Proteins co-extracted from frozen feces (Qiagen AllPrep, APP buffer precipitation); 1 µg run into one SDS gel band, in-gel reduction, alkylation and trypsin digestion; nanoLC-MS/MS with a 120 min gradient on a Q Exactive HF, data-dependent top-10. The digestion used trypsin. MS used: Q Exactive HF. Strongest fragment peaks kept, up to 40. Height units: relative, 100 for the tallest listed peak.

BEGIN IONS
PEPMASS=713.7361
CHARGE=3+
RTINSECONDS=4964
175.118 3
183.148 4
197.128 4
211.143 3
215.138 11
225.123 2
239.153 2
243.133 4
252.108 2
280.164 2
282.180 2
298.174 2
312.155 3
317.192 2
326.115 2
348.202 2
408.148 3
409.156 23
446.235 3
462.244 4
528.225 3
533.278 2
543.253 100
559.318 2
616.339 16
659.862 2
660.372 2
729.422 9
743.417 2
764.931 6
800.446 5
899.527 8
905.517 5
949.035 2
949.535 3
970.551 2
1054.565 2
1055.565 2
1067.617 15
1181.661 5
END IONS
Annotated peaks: y1 +R 175.118, y3 +AA 317.192, y4 +E 446.235, y5 +I 559.318, y5++ 280.164, y6 +G 616.339, y7 +L 729.422, y9 +GI 899.527, y11 +PA 1067.617, y12 +N 1181.661, y13++ +H 659.862, y15++ +PL 764.931, y16++ +A 800.446, y18++ +PL 905.517, y19++ +S 949.035, b2 +EL 243.133, b2-H2O 225.123, b3-H2O 312.155, b10-H2O 1054.565, a2 215.138, int PL-CO 183.148, int PL 211.143, int HN 252.108, int PLA 282.180, int LSP 298.174, int PLH 348.202, int PLHN 462.244, y19++ isotope 949.535, b10-H2O isotope 1055.565
Matches:
1. ELSPLAPLHNPAGILGIEAAR, very strong
Modifications: none | Chemical formula: C96H159N27O28 | Explained intensity: 47% | Measured neutral mass: 2138.186 Da | Residues whose order the peaks leave open: E1-L2, P4-L5, P7-L8, P11-A12, G13-I14